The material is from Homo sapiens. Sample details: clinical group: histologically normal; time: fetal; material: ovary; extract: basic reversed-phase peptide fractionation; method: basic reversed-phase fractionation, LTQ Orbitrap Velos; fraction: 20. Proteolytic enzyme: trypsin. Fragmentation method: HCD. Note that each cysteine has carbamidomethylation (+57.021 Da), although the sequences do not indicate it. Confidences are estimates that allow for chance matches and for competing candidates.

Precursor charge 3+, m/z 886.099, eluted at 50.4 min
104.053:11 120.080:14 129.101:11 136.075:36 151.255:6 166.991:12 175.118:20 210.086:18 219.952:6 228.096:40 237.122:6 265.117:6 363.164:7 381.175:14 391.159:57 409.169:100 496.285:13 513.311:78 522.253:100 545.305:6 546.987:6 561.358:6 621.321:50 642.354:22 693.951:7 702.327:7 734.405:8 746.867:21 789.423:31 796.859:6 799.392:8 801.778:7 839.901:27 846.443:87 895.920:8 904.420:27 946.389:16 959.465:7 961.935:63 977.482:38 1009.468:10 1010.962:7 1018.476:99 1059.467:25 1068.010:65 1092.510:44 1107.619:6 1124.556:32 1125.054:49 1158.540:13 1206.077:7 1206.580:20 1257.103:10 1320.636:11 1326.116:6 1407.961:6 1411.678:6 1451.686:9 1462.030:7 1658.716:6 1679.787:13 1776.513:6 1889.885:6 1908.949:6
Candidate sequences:
1. [+43.0058]-TTYLVLDEADRMLDMGFEPQIR, probability 99%
Source protein: Probable ATP-dependent RNA helicase DDX5 (DDX5, P17844)
Residues: 242-263
Organism: Homo sapiens
Assignments:
104.053 11 Imm-M
120.080 14 Imm-F
129.101 11 none
136.075 36 Imm-Y
151.255 6 none
166.991 12 none
175.118 20 y1
210.086 18 none
219.952 6 none
228.096 40 b2-H2O
237.122 6 int(TY-CO)
265.117 6 int(TY)
363.164 7 none
381.175 14 a3
391.159 57 b3-H2O
409.169 100 b3
496.285 13 y4-NH3
513.311 78 y4
522.253 100 b4
545.305 6 none
546.987 6 none
561.358 6 none
621.321 50 b5
642.354 22 y5
693.951 7 none
702.327 7 none
734.405 8 b6
746.867 21 y12^2+
789.423 31 y6
796.859 6 none
799.392 8 none
801.778 7 none
839.901 27 y14^2+
846.443 87 y7
895.920 8 none
904.420 27 y15^2+
946.389 16 none
959.465 7 y8-H2O
961.935 63 y16^2+
977.482 38 y8
1009.468 10 y17-H2O^2+
1010.962 7 none
1018.476 99 y17^2+
1059.467 25 none
1068.010 65 y18^2+
1092.510 44 y9
1107.619 6 none
1124.556 32 y19^2+
1125.054 49 y19^2+ isotope
1158.540 13 none
1206.077 7 y20^2+
1206.580 20 y20^2+ isotope
1257.103 10 none
1320.636 11 b11
1326.116 6 none
1407.961 6 none
1411.678 6 none
1451.686 9 b12
1462.030 7 none
1658.716 6 none
1679.787 13 b14
1776.513 6 none
1889.885 6 none
1908.949 6 none